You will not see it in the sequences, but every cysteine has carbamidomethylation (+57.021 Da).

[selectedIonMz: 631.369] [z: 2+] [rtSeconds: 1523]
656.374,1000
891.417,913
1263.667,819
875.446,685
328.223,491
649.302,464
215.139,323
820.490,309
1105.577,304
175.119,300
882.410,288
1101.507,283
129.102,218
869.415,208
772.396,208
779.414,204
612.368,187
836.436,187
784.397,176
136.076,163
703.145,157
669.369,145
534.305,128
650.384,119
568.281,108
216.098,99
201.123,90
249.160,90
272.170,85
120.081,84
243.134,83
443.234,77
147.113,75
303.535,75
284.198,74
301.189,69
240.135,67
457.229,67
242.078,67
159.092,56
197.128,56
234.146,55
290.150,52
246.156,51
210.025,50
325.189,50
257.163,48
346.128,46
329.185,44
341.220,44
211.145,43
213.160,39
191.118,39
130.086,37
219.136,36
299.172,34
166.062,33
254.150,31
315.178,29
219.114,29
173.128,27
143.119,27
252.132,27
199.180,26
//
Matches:
1. TNIIAVIHQPR, low
Measured neutral mass: 1260.723 Da
Peak identities:
175.119 → y1
272.170 → y2
650.384 → y5
820.490 → y7
216.098 → b2
329.185 → b3
612.368 → b6
301.189 → a3

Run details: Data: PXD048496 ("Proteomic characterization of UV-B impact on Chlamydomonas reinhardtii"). The sample was taken from Chlamydomonas reinhardtii. Enzymatic digestion was performed using trypsin. Measured on Q Exactive HF.